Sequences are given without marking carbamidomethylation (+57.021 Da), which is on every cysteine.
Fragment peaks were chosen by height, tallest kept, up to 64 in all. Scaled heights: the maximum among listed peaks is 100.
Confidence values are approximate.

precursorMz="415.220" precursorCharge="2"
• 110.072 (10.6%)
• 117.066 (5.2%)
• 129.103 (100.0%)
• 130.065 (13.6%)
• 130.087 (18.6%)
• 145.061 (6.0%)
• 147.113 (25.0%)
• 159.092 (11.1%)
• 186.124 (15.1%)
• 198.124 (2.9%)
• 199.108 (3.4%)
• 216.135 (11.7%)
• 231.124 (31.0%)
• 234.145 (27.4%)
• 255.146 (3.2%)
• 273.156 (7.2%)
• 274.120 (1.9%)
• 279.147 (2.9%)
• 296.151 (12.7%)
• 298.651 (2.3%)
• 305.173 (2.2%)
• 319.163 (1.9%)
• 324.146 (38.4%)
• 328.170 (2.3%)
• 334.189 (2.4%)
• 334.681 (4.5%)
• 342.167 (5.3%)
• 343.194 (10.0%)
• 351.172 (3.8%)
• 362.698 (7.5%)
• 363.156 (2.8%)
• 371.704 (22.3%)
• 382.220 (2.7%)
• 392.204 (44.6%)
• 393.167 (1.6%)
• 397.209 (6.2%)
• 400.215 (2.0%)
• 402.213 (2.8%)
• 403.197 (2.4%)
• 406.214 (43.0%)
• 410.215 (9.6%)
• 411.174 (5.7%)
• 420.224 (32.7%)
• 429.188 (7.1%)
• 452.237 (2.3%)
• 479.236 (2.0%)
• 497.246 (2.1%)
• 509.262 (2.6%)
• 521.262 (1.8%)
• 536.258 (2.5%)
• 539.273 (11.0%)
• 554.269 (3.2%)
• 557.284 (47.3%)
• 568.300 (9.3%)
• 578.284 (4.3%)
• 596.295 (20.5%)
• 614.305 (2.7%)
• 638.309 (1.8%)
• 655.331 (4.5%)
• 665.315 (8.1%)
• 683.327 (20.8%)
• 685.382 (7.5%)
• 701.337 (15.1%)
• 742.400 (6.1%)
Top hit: SGKHWSK
Certainty: firm, 99%
Elemental formula: C37H56N12O10; Protein: D-aminoacyl-tRNA deacylase 1 (DTD1, Q8TEA8); Location: 59-65; Measured neutral mass: 828.425 Da; Stretches of unproven order: none
Fragment assignments:
147.113 → y1 +K
234.145 → y2 +S
420.224 → y3 +W
557.284 → y4 +H
279.147 → y4²⁺
685.382 → y5 +K
343.194 → y5²⁺
742.400 → y6 +G
371.704 → y6²⁺
145.061 → b2 +SG
273.156 → b3 +K
410.215 → b4 +H
596.295 → b5 +W
298.651 → b5²⁺
683.327 → b6 +S
342.167 → b6²⁺
129.103 → y1-H2O
130.087 → y1-NH3
216.135 → y2-H2O
402.213 → y3-H2O
403.197 → y3-NH3
539.273 → y4-H2O
334.189 → y5-H2O²⁺
334.681 → y5-NH3²⁺
362.698 → y6-H2O²⁺
255.146 → b3-H2O
392.204 → b4-H2O
578.284 → b5-H2O
665.315 → b6-H2O
117.066 → a2
382.220 → a4
568.300 → a5
655.331 → a6
406.214 → prec-H2O²⁺
186.124 → int. GK
274.120 → int. WS
296.151 → int. HW-CO
324.146 → int. HW
452.237 → int. KHW
509.262 → int. GKHW
110.072 → immonium H
159.092 → immonium W

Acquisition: Sample organism: Homo sapiens. The spectra were recorded with HCD fragmentation.